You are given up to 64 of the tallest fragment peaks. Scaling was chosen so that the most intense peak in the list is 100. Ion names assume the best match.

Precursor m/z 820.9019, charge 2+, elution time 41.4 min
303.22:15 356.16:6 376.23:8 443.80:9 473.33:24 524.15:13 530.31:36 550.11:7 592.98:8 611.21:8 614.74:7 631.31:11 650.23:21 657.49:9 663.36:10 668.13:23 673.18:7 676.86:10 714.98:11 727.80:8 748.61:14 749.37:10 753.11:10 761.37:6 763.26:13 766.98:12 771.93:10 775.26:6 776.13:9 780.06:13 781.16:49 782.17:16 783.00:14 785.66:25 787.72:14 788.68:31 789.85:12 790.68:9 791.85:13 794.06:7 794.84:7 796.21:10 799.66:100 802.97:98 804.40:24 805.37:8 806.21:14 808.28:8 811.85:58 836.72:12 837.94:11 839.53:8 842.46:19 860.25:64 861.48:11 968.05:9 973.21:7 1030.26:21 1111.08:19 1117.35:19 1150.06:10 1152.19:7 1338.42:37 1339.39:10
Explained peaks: no ion series assigned
Assignment: no peptide assigned
Measured neutral mass: 1639.789 Da

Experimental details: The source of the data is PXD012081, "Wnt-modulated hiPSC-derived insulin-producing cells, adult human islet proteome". The sample analysed here came from Homo sapiens. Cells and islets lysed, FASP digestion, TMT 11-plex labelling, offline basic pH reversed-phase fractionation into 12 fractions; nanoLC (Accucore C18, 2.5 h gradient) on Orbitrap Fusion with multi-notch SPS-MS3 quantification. Conditions of this sample: run type: fraction series; material: hiPSC-derived pancreatic endocrine cells and adult pancreatic islets (mixed in TMT pool); extract: basic pH reversed-phase peptide fraction. Protease for the digest: trypsin. Note that the data were acquired on Orbitrap Fusion with CID fragmentation. The fragment scans are low resolution (about ±0.5 m/z).